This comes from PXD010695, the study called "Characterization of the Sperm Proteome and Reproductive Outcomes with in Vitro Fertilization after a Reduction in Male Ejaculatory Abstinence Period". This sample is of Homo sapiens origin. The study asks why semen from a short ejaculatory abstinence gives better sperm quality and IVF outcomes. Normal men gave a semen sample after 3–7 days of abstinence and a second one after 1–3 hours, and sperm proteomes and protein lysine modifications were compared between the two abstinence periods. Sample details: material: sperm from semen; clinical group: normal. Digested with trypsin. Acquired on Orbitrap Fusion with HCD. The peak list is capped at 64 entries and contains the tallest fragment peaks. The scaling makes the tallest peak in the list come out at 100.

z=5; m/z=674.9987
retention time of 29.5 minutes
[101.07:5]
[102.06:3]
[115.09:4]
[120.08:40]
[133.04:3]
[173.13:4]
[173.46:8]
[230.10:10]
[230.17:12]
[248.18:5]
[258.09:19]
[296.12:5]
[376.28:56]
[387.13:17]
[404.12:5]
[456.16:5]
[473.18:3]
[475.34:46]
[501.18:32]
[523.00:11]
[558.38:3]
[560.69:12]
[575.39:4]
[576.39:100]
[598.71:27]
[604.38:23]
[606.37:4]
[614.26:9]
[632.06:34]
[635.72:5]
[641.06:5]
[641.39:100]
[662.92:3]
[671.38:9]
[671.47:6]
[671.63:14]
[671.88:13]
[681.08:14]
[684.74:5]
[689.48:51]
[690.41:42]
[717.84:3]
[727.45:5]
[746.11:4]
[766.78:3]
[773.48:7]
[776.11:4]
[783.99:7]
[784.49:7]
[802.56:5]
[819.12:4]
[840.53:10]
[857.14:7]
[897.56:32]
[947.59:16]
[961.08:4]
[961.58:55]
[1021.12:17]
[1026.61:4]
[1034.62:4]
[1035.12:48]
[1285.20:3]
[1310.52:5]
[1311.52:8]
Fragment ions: y1 (376.28), y2 (475.34), y3 (576.39), y4 (689.48), y5 (802.56), b9^2 (727.45), b10^2 (783.99), b10^3 (523.00), b11^2 (840.53), b11^3 (560.69), b12^2 (897.56), b12^3 (598.71), b13^2 (961.58), b13^3 (641.39), b14^2 (1035.12), b14^3 (690.41), b16^3 (776.11), b17^3 (819.12), b18^2 (1285.20), b18^3 (857.14), y3-H2O (558.38), y4-H2O (671.47), b14-NH3^2 (1026.61), internal PC[Carbamidomethyl]-CO (230.10), internal PC[Carbamidomethyl] (258.09), internal PC[Carbamidomethyl]E (387.13), internal C[Carbamidomethyl]EN (404.12), internal PC[Carbamidomethyl]EN (501.18), internal PC[Carbamidomethyl]ENL (614.26), immonium Q (101.07), immonium E (102.06), immonium F (120.08), immonium C(cam) (133.04), tag ion (230.17), b10^2 isotope (784.49)
Shortlist:
1. [TMT6plex]-K[TMT6plex]LSQERPGVLLNQFPC[Carbamidomethyl]ENLLTVK[TMT6plex] (99%)
Formula: C143[13C]12H259N36[15N]3O41S | Theoretical neutral mass: 3369.9415 Da | Error: +4.6 ppm | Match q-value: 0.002 | From protein: Tubulin--tyrosine ligase-like protein 12 (TTLL12, Q14166) | Location: 346-368 | Organism: Homo sapiens | Measured neutral mass: 3369.957 Da